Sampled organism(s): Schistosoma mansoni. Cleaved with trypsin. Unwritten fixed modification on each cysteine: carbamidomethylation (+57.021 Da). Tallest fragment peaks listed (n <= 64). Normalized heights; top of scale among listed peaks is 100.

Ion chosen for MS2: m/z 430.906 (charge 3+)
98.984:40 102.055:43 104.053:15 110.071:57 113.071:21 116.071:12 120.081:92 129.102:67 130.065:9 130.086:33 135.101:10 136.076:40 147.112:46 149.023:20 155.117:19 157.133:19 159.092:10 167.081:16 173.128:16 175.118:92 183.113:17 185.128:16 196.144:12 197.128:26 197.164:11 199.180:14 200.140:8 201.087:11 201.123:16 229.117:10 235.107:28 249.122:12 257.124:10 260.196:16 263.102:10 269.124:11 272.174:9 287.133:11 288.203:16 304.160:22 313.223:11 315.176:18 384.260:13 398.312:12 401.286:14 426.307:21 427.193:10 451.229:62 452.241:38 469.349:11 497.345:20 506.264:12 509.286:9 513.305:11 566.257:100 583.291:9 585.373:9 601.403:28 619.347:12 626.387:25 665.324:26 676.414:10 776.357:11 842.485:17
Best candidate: KLAIAEVDFER - secure, 99%
Molecular formula: C58H95N15O18; Calculated mass: 1289.6980 Da; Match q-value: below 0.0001; Observed mass: 1289.696 Da; Order not fixed by the main ion series: K1-A3
Peak annotations: {"175.118": "y1", "304.160": "y2", "451.229": "y3", "566.257": "y4", "665.324": "y5", "313.223": "b3", "426.307": "b4", "497.345": "b5", "626.387": "b6", "287.133": "y2-17", "776.357": "y6-18", "398.312": "a4", "469.349": "a5", "102.055": "imm. E", "120.081": "imm. F"}